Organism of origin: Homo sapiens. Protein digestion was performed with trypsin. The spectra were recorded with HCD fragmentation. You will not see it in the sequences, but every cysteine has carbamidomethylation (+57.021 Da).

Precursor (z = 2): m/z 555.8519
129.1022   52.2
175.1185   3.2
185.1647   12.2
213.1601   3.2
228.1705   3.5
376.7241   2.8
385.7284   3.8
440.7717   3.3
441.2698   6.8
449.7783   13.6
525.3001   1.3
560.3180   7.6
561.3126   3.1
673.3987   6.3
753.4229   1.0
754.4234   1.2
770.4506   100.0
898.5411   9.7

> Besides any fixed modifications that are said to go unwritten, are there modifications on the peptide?
None to report.

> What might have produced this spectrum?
{"LVKPLTNVAR": 0.99}

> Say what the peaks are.
175.1185 y1 | 185.1647 a2 | 213.1601 b2 | 228.1705 VK internal | 376.7241 y7-H2O 2+ | 385.7284 y7 2+ | 440.7717 y8-H2O 2+ | 441.2698 y8-NH3 2+ | 449.7783 y8 2+ | 525.3001 PLTNV internal | 560.3180 y5 | 673.3987 y6 | 753.4229 y7-NH3 | 770.4506 y7 | 898.5411 y8

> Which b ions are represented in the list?
b2.

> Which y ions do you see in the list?
y1, y5, y6, y7 and y8.

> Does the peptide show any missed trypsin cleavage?
Missed cleavages: none.